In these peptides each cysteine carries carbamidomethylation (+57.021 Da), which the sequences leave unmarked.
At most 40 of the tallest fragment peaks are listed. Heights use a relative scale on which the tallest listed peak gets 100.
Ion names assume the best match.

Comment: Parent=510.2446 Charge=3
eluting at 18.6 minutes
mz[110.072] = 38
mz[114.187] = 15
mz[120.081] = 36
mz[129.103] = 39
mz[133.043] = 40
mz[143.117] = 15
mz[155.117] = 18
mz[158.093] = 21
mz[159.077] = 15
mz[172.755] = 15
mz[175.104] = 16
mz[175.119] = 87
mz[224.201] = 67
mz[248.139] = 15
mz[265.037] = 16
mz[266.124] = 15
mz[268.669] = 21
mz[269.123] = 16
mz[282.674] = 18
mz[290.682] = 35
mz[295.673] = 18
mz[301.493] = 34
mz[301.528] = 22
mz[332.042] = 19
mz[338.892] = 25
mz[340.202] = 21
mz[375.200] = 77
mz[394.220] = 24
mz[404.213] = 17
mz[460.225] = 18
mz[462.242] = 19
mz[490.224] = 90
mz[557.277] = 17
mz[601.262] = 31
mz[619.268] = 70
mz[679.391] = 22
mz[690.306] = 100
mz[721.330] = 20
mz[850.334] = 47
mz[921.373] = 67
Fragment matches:
m/z 175.119: y1 +R
m/z 375.200: y3 +AE
m/z 490.224: y4 +D
m/z 619.268: y5 +E
m/z 690.306: y6 +A
m/z 850.334: y7 +C
m/z 921.373: y8 +A
m/z 394.220: b4
m/z 248.139: b5^2+ +T
m/z 679.391: b7 +LA
m/z 340.202: b7^2+
m/z 158.093: y1-NH3
m/z 601.262: y5-H2O
m/z 120.081: b3-H2O^2+
m/z 295.673: b6-H2O^2+
m/z 266.124: internal AGH
m/z 110.072: immonium H
m/z 133.043: immonium C(cam)
ID: KAGHTLACAEDAER
Confidence: almost certain
Modifications: only the fixed ones | Precursor error: +1.3 ppm | Backbone bonds with an ion: 9 of 13 | From protein: 1-acyl-sn-glycerol-3-phosphate acyltransferase (OGH68_20760, A0ABY6I9H8) | Location: 233-246 | Protein's organism: Streptomyces peucetius | Measured neutral mass: 1527.712 Da | Residues whose order the peaks leave open: K1-H4, A12-E13

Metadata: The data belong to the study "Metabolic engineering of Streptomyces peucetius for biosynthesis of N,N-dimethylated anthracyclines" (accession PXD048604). The sample was sourced from Streptomyces peucetius subsp. caesius. The peptides come from proteins digested with trypsin. Acquired on Q Exactive HF with HCD.